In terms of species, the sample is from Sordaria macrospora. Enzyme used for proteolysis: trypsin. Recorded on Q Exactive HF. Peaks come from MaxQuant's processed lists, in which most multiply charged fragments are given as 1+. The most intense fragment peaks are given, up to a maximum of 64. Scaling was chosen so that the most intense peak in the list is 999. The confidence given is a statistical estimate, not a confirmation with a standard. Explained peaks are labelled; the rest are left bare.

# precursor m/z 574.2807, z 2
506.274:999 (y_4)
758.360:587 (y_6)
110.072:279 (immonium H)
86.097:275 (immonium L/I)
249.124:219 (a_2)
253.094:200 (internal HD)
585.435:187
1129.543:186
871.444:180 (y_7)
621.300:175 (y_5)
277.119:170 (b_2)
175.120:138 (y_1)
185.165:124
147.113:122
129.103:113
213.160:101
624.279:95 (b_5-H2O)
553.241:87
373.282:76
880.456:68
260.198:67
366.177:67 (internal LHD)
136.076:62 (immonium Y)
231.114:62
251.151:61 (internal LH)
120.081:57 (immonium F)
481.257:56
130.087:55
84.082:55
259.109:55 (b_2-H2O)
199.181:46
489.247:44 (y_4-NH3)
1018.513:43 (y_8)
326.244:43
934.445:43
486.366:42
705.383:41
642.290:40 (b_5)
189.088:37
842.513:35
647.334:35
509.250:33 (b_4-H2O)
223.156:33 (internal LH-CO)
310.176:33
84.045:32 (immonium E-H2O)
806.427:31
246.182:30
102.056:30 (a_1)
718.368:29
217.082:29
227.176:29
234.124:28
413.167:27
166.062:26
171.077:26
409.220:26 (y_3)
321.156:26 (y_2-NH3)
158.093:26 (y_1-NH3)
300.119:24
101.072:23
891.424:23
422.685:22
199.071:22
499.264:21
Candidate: EFLHDPAYR, confident
Mods: none
Chemical formula: C53H74N14O15
Calculated monoisotopic mass: 1146.5458 Da
Error: +0.9 ppm
Matched intensity: 65%
Cleavages seen: 7 of 8
Protein match: Aminotransferase class V domain-containing protein (SMACR_07302, A0A8S8ZNT8)
Position in protein: 32-40
Species: Sordaria macrospora
Observed mass: 1146.547 Da
Order taken from the database: A7-Y8